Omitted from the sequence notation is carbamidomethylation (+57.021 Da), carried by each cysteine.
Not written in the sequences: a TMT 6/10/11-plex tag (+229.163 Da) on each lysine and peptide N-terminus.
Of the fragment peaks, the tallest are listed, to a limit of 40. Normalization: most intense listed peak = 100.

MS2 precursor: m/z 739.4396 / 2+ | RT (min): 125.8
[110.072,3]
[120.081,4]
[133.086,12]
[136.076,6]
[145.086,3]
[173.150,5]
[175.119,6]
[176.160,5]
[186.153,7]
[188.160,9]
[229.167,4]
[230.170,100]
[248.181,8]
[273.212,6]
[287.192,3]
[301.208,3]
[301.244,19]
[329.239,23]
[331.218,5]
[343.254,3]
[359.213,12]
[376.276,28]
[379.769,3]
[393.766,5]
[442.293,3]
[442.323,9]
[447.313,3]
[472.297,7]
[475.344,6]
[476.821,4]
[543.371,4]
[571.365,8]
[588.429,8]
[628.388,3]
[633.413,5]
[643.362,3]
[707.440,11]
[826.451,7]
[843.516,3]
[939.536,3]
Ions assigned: intact tag 230.170, y1 376.276, b1 329.239, a1 301.244, precursor-64^2 707.440, b2 442.323, y3 588.429, b3 571.365, b6-64 826.451, y2 475.344, a3 543.371, y6-64 843.516, b7-64 939.536, b4 628.388
Leading candidate: VLEGM(ox)DIVK (65%); alternatively VIEGM(ox)DIVK (30%)
Observed mass: 1476.865 Da

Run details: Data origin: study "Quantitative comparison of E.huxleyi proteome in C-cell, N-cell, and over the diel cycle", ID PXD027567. The analysed material came from Emiliania huxleyi. Proteolysis: trypsin. Run on Q Exactive HF, fragmented with HCD.